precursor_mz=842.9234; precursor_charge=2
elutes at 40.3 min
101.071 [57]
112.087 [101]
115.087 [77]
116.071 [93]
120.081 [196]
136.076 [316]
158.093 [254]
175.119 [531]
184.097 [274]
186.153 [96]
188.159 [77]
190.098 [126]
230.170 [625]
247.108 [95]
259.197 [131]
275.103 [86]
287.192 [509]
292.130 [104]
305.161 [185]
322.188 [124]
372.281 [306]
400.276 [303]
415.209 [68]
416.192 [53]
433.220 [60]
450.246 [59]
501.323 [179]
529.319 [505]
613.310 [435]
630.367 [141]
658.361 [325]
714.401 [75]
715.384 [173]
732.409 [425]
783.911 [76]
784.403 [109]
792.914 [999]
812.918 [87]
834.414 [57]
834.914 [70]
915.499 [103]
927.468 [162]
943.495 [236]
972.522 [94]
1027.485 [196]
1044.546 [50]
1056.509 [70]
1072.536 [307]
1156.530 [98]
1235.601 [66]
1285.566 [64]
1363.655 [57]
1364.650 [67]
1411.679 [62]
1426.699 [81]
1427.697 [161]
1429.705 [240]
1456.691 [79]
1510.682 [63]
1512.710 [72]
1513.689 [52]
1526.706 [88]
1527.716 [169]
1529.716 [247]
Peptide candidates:
- [TMT6plex]-GLEEGK[Succinyl]EYQFR	fairly confident, 90%
Molecular formula: C72[13C]4H114N17[15N]O25
Error: +0.9 ppm
Explained intensity: 61%
Bond coverage: 10 of 10
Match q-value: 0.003
Protein match: Titin (Ttn, A2ASS6)
Order not shown by the fragments: none
Assigned peaks: whole tag 230.170; y_1 175.119; b_1 287.192; b_3 529.319; y_4 613.310; b_4 658.361; imm. Y 136.076; b_7 1072.536; a_2 372.281; b_2 400.276; y_1-NH3 158.093; b_6 943.495; y_7 1027.485; imm. F 120.081; y_2-NH3 305.161; a_3 501.323; b_5 715.384; a_4 630.367; a_1 259.197; y_2 322.188; int. YQ 292.130; a_6 915.499; imm. R-NH3 112.087; y_8 1156.530; p-NH3^2 isotope 834.914; b_9 isotope 1364.650; b_8 1235.601; y_9 1285.566; y_3-NH3 433.220; y_3 450.246; b_9 1363.655; imm. Q 101.071; p-NH3^2 834.414; a_7 1044.546

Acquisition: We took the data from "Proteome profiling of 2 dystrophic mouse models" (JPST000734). Source species: Mus musculus. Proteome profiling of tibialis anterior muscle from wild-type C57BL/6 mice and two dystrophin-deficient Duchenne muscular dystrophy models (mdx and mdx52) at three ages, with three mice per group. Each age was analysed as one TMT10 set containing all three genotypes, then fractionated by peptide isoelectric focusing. Cleavage enzyme: trypsin. Tandem mass spectra were obtained on Q Exactive by means of HCD fragmentation.